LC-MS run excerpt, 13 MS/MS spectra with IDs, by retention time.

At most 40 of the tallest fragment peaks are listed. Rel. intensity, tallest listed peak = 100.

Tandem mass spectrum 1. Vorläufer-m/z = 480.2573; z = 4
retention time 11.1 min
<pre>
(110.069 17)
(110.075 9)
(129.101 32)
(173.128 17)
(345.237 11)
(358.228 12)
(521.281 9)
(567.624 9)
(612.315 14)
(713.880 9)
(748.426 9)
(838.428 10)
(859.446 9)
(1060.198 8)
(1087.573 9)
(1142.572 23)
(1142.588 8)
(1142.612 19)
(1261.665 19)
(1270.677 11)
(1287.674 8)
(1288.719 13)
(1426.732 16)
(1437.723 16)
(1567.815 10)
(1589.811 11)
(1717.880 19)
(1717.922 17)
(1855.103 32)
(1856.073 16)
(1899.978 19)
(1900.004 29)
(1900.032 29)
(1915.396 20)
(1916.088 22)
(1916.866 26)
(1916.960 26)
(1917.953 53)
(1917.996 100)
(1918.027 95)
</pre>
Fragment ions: y6 at 612.315; y10^2+ at 521.281; y11 at 1142.588; y13 at 1426.732; y13^2+ at 713.880; y14 at 1589.811; y15 at 1717.880; y15^2+ at 859.446; y8-NH3 at 838.428; y12-H2O at 1261.665; b11-H2O at 1288.719; a2 at 173.128; parent at 1917.996; Imm-H at 110.069
Putative peptide: SLKYFHTSVSRPGRGEP (highly likely, 90%)
Calculated monoisotopic mass: 1916.9857 Da | Backbone bonds with an ion: 6 of 16 | Protein's organism: Homo sapiens

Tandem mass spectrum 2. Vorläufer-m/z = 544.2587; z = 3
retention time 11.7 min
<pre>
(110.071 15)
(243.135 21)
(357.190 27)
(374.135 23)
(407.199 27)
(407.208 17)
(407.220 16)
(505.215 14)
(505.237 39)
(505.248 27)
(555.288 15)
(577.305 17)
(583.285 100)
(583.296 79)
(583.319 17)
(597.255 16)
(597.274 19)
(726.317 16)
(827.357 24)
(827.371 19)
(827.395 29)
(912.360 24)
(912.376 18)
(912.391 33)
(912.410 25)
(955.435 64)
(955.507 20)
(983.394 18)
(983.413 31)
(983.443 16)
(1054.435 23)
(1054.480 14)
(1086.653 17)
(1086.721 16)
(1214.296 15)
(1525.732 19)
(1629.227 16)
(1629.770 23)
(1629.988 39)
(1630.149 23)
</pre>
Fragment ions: y4 at 407.208; y6 at 577.305; b5 at 597.255; b6 at 726.317; b8 at 912.376; b9 at 983.413; b10 at 1054.435; Imm-H at 110.071
Putative peptide: (+42.01)-ARPDDEEGAAVAPGHP (highly likely, 90%)
Calculated monoisotopic mass: 1629.7383 Da | Backbone bonds with an ion: 6 of 15 | Protein's organism: Homo sapiens

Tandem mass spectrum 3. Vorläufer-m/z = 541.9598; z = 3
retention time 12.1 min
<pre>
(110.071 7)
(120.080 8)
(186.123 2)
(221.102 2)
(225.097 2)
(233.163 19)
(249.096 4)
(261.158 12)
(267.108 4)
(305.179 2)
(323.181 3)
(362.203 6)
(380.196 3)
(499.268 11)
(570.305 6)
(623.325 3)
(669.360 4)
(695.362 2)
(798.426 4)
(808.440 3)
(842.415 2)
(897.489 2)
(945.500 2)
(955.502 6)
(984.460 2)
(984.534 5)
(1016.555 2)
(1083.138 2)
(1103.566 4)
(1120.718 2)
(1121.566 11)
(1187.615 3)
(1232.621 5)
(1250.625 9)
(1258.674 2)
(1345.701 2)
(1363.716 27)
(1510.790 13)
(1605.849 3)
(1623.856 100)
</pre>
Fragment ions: y3 at 305.179; y4 at 362.203; y5 at 499.268; y6 at 570.305; y7 at 669.360; y8 at 798.426; y9 at 897.489; y10 at 984.534; y11 at 1121.566; y12 at 1250.625; y13 at 1363.716; y14 at 1510.790; b2 at 261.158; b8 at 955.502; y11-H2O at 1103.566; y12-H2O at 1232.621; y13-H2O at 1345.701; b7-H2O at 808.440; a2 at 233.163; parent at 1623.856; internal GK at 186.123; internal HS at 225.097; internal EH-H2O at 249.096; internal EH at 267.108; internal HGK at 323.181; internal IEH at 380.196; Imm-H at 110.071; Imm-F at 120.080
Putative peptide: LFIEHSVEVAHGKAS (almost certain, 99%)
Calculated monoisotopic mass: 1622.8417 Da | Backbone bonds with an ion: 12 of 14 | Protein's organism: Homo sapiens

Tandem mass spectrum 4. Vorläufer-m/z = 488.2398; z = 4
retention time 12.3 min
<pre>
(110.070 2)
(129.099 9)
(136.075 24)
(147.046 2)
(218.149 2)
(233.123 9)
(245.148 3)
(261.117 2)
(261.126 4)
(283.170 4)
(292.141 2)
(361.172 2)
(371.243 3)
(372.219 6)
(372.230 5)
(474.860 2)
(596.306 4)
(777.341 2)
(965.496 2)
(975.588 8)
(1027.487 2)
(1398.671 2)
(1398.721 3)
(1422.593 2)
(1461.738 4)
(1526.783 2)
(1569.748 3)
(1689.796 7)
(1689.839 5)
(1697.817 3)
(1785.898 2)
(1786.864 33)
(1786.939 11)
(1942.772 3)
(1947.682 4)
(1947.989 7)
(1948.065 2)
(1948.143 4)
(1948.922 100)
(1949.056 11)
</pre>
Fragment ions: y2 at 218.149; y4 at 372.219; y13 at 1398.671; y14 at 1526.783; y15 at 1689.796; y16 at 1786.864; y16^3+ at 596.306; b2 at 261.126; a2 at 233.123; Imm-Y at 136.075
Putative peptide: YPYQGKDGYCKFQPGKA (highly likely, 90%)
Calculated monoisotopic mass: 1948.9142 Da | Backbone bonds with an ion: 6 of 16 | Protein's organism: Homo sapiens

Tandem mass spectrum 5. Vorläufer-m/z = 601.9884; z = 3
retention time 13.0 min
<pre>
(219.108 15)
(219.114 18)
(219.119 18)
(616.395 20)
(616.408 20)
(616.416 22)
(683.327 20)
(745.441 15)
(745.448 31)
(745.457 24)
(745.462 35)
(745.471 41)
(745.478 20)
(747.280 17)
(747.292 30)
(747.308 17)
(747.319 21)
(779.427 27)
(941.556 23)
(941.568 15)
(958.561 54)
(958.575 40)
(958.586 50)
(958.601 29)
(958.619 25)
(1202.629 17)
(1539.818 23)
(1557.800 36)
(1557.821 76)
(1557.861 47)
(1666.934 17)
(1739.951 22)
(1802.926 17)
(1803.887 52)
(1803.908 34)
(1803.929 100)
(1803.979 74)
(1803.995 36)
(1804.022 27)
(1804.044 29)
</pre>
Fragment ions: y5 at 616.416; y6 at 745.457; y8 at 958.575; y13 at 1557.821; y13^2+ at 779.427; b6 at 747.292; y8-NH3 at 941.556; y13-H2O at 1539.818; a2 at 219.114; parent at 1803.929
Putative peptide: M(+15.99)VEENQVNVEVTRIK (highly likely, 90%)
Calculated monoisotopic mass: 1802.9196 Da | Backbone bonds with an ion: 5 of 14 | Protein's organism: Homo sapiens

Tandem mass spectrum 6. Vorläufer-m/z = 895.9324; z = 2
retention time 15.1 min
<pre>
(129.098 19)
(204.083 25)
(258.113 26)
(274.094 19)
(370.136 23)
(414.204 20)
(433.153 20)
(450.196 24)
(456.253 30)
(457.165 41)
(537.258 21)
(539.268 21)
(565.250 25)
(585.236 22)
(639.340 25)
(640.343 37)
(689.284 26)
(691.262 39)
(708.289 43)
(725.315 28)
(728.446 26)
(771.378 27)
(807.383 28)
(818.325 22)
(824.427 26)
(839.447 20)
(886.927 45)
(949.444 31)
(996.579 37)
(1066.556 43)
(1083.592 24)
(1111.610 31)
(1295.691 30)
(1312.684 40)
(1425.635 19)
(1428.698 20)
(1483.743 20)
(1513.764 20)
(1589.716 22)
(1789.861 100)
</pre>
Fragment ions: y4 at 450.196; y7 at 708.289; y9 at 949.444; b6 at 771.378; b9 at 1083.592; b13 at 1428.698; y4-NH3 at 433.153; y7-NH3 at 691.262; y8-H2O at 818.325; b5-H2O at 639.340; b5-NH3 at 640.343; b7-H2O at 824.427; b9-NH3 at 1066.556; parent-H2O^2+ at 886.927; internal DNAL at 414.204
Putative peptide: QWKVDNALQSGNSQES (highly likely, 90%)
Calculated monoisotopic mass: 1789.8231 Da | Backbone bonds with an ion: 5 of 15

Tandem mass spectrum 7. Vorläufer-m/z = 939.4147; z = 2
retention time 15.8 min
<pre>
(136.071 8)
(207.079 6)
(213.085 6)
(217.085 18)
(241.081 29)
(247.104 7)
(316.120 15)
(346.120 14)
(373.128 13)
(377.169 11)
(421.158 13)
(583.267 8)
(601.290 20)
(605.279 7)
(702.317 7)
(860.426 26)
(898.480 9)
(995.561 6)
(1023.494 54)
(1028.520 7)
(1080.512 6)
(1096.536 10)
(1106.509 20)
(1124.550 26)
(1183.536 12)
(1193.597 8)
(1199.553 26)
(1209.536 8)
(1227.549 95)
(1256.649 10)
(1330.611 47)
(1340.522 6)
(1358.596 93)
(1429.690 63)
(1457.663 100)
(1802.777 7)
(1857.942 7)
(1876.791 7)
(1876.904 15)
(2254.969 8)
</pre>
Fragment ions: y4 at 421.158; b5 at 601.290; b8 at 860.426; b9 at 1023.494; b10 at 1124.550; b11 at 1227.549; b12 at 1358.596; b13 at 1457.663; b16 at 1802.777; y3-H2O at 316.120; b10-H2O at 1106.509; b11-H2O at 1209.536; b11-H2O^2+ at 605.279; a10 at 1096.536; a11 at 1199.553; a12 at 1330.611; internal DT at 217.085
Putative peptide: VTREDTGTYTCMVSEEG (almost certain, 99%)
Calculated monoisotopic mass: 1876.7819 Da | Backbone bonds with an ion: 8 of 16 | Protein's organism: Homo sapiens

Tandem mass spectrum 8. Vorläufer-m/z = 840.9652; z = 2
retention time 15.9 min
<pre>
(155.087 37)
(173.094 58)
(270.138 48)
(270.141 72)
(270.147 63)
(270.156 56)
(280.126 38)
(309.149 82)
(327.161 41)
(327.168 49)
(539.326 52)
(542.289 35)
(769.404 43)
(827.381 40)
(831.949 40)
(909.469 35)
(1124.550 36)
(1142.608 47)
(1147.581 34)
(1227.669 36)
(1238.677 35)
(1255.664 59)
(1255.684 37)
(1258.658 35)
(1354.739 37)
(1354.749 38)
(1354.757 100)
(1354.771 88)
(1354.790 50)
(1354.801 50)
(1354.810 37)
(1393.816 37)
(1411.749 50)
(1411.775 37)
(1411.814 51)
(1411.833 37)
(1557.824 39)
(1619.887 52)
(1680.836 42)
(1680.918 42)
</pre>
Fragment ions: y2 at 173.094; y3 at 270.147; y4 at 327.168; y6 at 539.326; b5 at 542.289; b7 at 769.404; b11 at 1142.608; b12 at 1255.664; b13 at 1354.739; b14 at 1411.749; b11-H2O at 1124.550; b12-NH3 at 1238.677; a12 at 1227.669; parent-H2O^2+ at 831.949; parent at 1680.918
Putative peptide: INADKNISSAQIVGPGP (highly likely, 90%)
Calculated monoisotopic mass: 1679.8842 Da | Backbone bonds with an ion: 7 of 16 | Protein's organism: Homo sapiens

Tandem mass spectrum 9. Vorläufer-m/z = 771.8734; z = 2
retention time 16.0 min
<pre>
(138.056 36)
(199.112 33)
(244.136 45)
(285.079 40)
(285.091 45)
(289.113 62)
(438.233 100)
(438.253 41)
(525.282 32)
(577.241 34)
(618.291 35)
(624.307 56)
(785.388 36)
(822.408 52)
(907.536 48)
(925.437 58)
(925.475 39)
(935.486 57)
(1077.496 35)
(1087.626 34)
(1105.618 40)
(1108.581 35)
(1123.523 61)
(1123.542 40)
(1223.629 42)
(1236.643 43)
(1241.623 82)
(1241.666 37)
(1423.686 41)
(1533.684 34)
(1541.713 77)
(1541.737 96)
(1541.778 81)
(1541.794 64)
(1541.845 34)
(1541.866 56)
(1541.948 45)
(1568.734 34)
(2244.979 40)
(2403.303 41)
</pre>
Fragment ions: y7 at 618.291; y13 at 1241.623; b8 at 925.437; b10 at 1123.523; b11 at 1236.643; y4-H2O at 289.113; y13-H2O at 1223.629
Putative peptide: WDPDRPSAPTIGGSS (highly likely, 90%)
Calculated monoisotopic mass: 1541.7110 Da | Backbone bonds with an ion: 4 of 14 | Protein's organism: Homo sapiens

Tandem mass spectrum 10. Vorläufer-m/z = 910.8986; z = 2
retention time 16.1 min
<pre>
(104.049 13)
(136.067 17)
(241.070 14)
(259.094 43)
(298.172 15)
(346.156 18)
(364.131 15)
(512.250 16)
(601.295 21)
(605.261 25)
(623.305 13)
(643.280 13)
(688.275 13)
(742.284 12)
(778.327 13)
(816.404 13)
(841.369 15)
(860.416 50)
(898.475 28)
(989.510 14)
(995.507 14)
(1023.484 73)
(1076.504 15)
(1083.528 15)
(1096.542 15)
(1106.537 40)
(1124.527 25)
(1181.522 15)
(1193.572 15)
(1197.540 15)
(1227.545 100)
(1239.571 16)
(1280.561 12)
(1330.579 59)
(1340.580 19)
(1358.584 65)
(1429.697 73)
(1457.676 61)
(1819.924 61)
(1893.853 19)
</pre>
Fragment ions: y3 at 364.131; b5 at 601.295; b8 at 860.416; b9 at 1023.484; b9^2+ at 512.250; b10 at 1124.527; b11 at 1227.545; b12 at 1358.584; b13 at 1457.676; y2-H2O at 259.094; b10-H2O at 1106.537; b11-H2O^2+ at 605.261; b12-H2O at 1340.580; a10 at 1096.542; a12 at 1330.579
Putative peptide: VTREDTGTYTCMVSEE (highly likely, 90%)
Calculated monoisotopic mass: 1819.7604 Da | Backbone bonds with an ion: 7 of 15 | Protein's organism: Homo sapiens

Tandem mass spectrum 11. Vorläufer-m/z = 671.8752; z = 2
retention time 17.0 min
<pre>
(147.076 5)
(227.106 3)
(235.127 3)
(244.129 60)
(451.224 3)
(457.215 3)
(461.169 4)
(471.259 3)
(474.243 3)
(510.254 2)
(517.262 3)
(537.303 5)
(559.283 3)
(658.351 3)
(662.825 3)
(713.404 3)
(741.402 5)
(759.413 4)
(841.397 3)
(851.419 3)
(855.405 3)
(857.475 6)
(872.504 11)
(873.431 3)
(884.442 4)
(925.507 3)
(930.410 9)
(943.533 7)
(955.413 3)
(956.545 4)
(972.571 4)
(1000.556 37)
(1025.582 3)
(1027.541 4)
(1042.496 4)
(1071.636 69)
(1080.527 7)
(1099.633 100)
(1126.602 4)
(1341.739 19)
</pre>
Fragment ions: y1 at 147.076; y2 at 244.129; y5 at 471.259; y10 at 1025.582; b4 at 474.243; b6 at 658.351; b7 at 759.413; b8 at 872.504; b9 at 943.533; b10 at 1000.556; b11 at 1099.633; y2-NH3 at 227.106; b4-NH3 at 457.215; b7-H2O at 741.402; b9-H2O at 925.507; a10 at 972.571; a11 at 1071.636
Putative peptide: STERAITIAGVPQ (almost certain, 99%)
Calculated monoisotopic mass: 1341.7252 Da | Backbone bonds with an ion: 9 of 12 | Protein's organism: Homo sapiens

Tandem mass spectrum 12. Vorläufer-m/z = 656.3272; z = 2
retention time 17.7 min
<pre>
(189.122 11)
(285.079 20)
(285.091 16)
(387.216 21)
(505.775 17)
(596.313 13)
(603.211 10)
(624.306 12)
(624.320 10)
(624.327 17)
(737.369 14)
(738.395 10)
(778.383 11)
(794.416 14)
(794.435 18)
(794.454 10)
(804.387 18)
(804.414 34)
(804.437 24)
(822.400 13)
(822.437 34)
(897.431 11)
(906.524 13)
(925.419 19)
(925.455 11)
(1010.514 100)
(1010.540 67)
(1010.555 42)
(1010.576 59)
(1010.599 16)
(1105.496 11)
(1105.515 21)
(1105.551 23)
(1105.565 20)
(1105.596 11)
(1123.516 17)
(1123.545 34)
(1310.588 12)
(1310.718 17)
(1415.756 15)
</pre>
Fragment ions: y2 at 189.122; y4 at 387.216; y10 at 1010.514; y10^2+ at 505.775; b8 at 925.419; b10 at 1123.516; y7-H2O at 624.327; b10-H2O at 1105.515; internal PDRPSA at 624.306
Putative peptide: WDPDRPSAPTIG (highly likely, 90%)
Calculated monoisotopic mass: 1310.6255 Da | Backbone bonds with an ion: 3 of 11 | Protein's organism: Homo sapiens

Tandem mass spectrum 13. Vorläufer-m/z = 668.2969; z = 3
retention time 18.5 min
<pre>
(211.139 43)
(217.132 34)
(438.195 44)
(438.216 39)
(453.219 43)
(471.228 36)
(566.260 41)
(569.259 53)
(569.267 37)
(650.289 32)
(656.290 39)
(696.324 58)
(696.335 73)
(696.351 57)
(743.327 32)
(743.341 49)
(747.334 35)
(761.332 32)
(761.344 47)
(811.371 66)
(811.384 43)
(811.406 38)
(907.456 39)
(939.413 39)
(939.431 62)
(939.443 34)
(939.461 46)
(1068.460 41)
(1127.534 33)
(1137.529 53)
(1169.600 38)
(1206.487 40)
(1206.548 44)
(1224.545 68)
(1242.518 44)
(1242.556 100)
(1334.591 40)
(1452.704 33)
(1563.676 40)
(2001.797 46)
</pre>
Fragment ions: y7 at 761.332; b4 at 471.228; b6 at 696.335; b7 at 811.371; b8 at 939.413; b9 at 1068.460; b11 at 1242.518; b13 at 1452.704; y7-H2O at 743.327; b4-H2O at 453.219; b10-H2O at 1137.529; b11-H2O at 1224.545; b14-H2O at 1563.676; a2 at 217.132; internal PPQD at 438.195; internal PPQDQ at 566.260; internal PIEND at 569.259; internal PIENDS at 656.290
Putative peptide: FPEPPQDQESSPIENDSS (highly likely, 90%)
Calculated monoisotopic mass: 2001.8440 Da | Backbone bonds with an ion: 7 of 17 | Protein's organism: Homo sapiens

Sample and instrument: Sample origin: Homo sapiens. Sample details: run type: fraction series; strain: IHW09075; material: HLA-homozygous B lymphoblastoid cells; medium: RPMI with 15% fetal bovine serum and sodium pyruvate; extract: HLA-DQ-bound peptides (SPVL3 antibody affinity eluate); fraction: RP-HPLC fraction 19. The workflow contained no protease digestion step. Data acquired on TripleTOF 5600.